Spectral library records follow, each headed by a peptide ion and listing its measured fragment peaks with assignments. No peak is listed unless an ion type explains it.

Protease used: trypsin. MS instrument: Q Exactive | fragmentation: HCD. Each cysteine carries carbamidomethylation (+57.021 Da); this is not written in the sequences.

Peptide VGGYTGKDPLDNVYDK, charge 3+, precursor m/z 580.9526
129.10  92% [a2]
130.09  27% [y1-NH3]
136.08  100% [imm. Y]
147.11  44% [y1]
157.10  46% [b2]
186.12  25% [a3]
214.12  26% [b3]
230.08  11% [int(DN)]
244.13  9% [y2-H2O]
262.14  41% [y2]
265.12  8% [int(YT)]
278.11  15% [int(GGY)]
287.17  12% [int(TGK)]
301.15  11% [int(GKD)]
329.15  12% [int(DNV)]
379.16  11% [int(GGYT)]
402.20  22% [int(TGKD)]
425.20  47% [y3]
440.21  8% [int(PLDN)]
524.26  9% [y4]
539.28  13% [int(PLDNV)]
638.31  24% [y5]
682.83  9% [y12^2+]
753.34  28% [y6]
778.37  9% [b8]
821.39  17% [y15^2+]
821.89  24% [y15^2+ isotope]
963.48  68% [y8]
1078.50  24% [y9]
Reliability: 99%

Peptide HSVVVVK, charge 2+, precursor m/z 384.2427
110.07  100% [imm. H]
129.10  54% [y1-H2O]
130.09  50% [y1-NH3]
147.11  57% [y1]
171.15  4% [int(VV-CO)]
187.11  10% [int(SV)]
197.10  4% [a2]
199.14  7% [int(VV)]
225.10  33% [b2]
246.18  16% [y2]
286.18  19% [int(SVV)]
306.16  5% [b3-H2O]
324.17  19% [b3]
345.25  8% [y3]
375.23  6% [precursor-H2O^2+]
395.24  9% [a4]
405.22  14% [b4-H2O]
423.23  56% [b4]
494.31  9% [a5]
504.29  20% [b5-H2O]
522.30  30% [b5]
603.36  4% [b6-H2O]
630.42  9% [y6]
Reliability: 99%

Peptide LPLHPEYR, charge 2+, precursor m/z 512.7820
110.07  57% [imm. H]
136.08  60% [imm. Y]
175.12  16% [y1]
183.15  24% [a2]
211.14  20% [b2]
223.15  6% [int(LH-CO)]
251.15  15% [int(LH)]
282.64  4% [y4^2+]
306.22  7% [b3-H2O]
338.18  34% [y2]
342.17  7% [y5-H2O^2+]
348.20  14% [int(PLH)]
351.17  38% [y5^2+]
407.71  3% [y6^2+]
433.29  6% [a4]
456.24  24% [y7^2+]
461.29  4% [b4]
467.22  3% [y3]
564.28  100% [y4]
701.34  33% [y5]
814.42  26% [y6]
911.47  12% [y7]
Reliability: 99%

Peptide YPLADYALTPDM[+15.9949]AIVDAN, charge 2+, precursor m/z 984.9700
133.06  56% [y1]
136.08  11% [imm. Y]
187.07  21% [y2-NH3]
204.10  35% [y2]
233.13  7% [a2]
261.12  7% [b2]
282.18  13% [int(PLA)]
286.14  19% [int(VDA)]
301.11  7% [y3-H2O]
319.12  11% [y3]
328.19  11% [int(IVD)]
350.13  7% [int(ADY)]
360.12  100% [int(PDM[+15.9949])]
397.21  43% [int(PLAD)]
399.22  8% [int(AIVD)]
418.19  10% [y4]
431.16  58% [int(PDM[+15.9949]A)]
461.17  11% [int(TPDM[+15.9949])]
544.24  24% [int(PDM[+15.9949]AI)]
560.27  24% [b5]
631.30  16% [int(PLADYA)]
643.31  17% [int(PDM[+15.9949]AIV)]
695.34  12% [a6]
723.33  7% [b6]
766.37  8% [a7]
794.37  15% [b7]
907.45  31% [b8]
961.43  8% [y9]
990.49  41% [b9-H2O]
1008.50  40% [b9]
1220.57  9% [b11]
1438.64  9% [b13]
Reliability: 98%